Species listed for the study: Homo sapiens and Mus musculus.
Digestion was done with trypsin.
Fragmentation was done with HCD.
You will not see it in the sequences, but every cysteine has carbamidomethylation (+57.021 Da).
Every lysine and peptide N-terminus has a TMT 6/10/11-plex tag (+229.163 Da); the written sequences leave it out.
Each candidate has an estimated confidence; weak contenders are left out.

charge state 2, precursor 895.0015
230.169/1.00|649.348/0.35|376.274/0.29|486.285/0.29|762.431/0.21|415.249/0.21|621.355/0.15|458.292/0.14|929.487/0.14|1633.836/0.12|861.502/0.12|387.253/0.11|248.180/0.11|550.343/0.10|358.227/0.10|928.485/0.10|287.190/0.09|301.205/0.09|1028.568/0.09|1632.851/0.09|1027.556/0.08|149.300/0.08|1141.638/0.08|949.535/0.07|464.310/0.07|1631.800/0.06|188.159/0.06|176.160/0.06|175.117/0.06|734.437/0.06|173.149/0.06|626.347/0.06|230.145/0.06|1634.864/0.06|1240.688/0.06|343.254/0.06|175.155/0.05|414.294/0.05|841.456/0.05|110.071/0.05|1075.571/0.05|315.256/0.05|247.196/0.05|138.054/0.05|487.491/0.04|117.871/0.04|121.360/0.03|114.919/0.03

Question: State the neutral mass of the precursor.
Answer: The neutral mass is 1787.988 Da, from (m/z − 1.00728) × 2.

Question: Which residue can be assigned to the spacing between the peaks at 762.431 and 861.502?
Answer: The gap comes to 99.071. The residue that fits is valine (V), residue mass 99.068.

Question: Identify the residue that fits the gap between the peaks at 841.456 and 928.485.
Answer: The gap amounts to 87.029; the matching residue is serine (S) at residue mass 87.032.

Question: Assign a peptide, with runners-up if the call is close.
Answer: GQAYIVSSGFSSK
Estimated confidence: 0.99
Competing matches: none

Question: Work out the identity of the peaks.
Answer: 230.169: cleaved tag | 649.348: b4 | 376.274: y1 | 486.285: b3 | 762.431: b5 | 415.249: b2 | 621.355: a4 | 458.292: a3 | 861.502: b6 | 387.253: a2 | 550.343: y3 | 928.485: y7 | 287.190: b1 | 1028.568: y8+i | 1027.556: y8 | 734.437: a5 | 841.456: y6

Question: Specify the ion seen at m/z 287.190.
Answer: The peak at m/z 287.190 belongs to b1, i.e. the first residue (G), charge 1+.

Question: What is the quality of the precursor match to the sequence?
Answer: m/z (calc) = 894.9984; error = +3.4 ppm.

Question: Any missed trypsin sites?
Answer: No, none.